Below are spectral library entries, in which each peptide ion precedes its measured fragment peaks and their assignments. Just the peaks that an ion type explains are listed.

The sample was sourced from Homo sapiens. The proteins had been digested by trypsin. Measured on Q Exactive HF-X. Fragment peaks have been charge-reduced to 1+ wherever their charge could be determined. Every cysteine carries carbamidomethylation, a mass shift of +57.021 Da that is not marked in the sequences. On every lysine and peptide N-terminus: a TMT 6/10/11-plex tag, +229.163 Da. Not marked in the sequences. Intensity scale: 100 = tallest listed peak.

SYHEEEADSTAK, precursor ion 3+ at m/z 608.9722
m/z = 1190.519; intensity = 16; assignment = b8+
m/z = 1172.509; intensity = 7; assignment = b8-H2O+
m/z = 1075.492; intensity = 11; assignment = b7+
m/z = 1004.455; intensity = 51; assignment = b6+
m/z = 986.445; intensity = 10; assignment = b6-H2O+
m/z = 976.460; intensity = 11; assignment = a6+
m/z = 950.503; intensity = 6; assignment = y7+
m/z = 875.412; intensity = 89; assignment = b5+
m/z = 847.417; intensity = 20; assignment = a5+
m/z = 821.459; intensity = 16; assignment = y6+
m/z = 750.422; intensity = 23; assignment = y5+
m/z = 746.369; intensity = 100; assignment = b4+
m/z = 718.374; intensity = 26; assignment = a4+
m/z = 635.394; intensity = 39; assignment = y4+
m/z = 617.326; intensity = 79; assignment = b3+
m/z = 589.331; intensity = 60; assignment = a3+
m/z = 548.362; intensity = 28; assignment = y3+
m/z = 480.267; intensity = 77; assignment = b2+
m/z = 462.256; intensity = 4; assignment = b2-H2O+
m/z = 452.272; intensity = 12; assignment = a2+
m/z = 447.314; intensity = 50; assignment = y2+
m/z = 429.204; intensity = 4; assignment = b5-H2O++
m/z = 376.277; intensity = 42; assignment = y1+
m/z = 317.203; intensity = 16; assignment = b1+
m/z = 259.093; intensity = 9; assignment = int. EE
m/z = 241.083; intensity = 12; assignment = int. EE-H2O
m/z = 231.098; intensity = 4; assignment = int. EE-CO
m/z = 230.171; intensity = 41; assignment = cleaved tag
m/z = 187.072; intensity = 4; assignment = int. AD
m/z = 110.072; intensity = 58; assignment = immonium H
m/z = 102.055; intensity = 23; assignment = immonium E
Est. probability: 99%

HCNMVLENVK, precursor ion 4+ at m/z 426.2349
m/z = 772.344; intensity = 25; assignment = b4+
m/z = 744.350; intensity = 11; assignment = a4+
m/z = 641.304; intensity = 100; assignment = b3+
m/z = 613.309; intensity = 22; assignment = a3+
m/z = 527.260; intensity = 11; assignment = b2+
m/z = 499.266; intensity = 4; assignment = a2+
m/z = 376.277; intensity = 51; assignment = y1+
m/z = 367.230; intensity = 9; assignment = b1+
m/z = 230.171; intensity = 57; assignment = cleaved tag
m/z = 110.071; intensity = 17; assignment = immonium H
m/z = 104.053; intensity = 4; assignment = immonium M
m/z = 102.055; intensity = 7; assignment = immonium E
Est. probability: 99%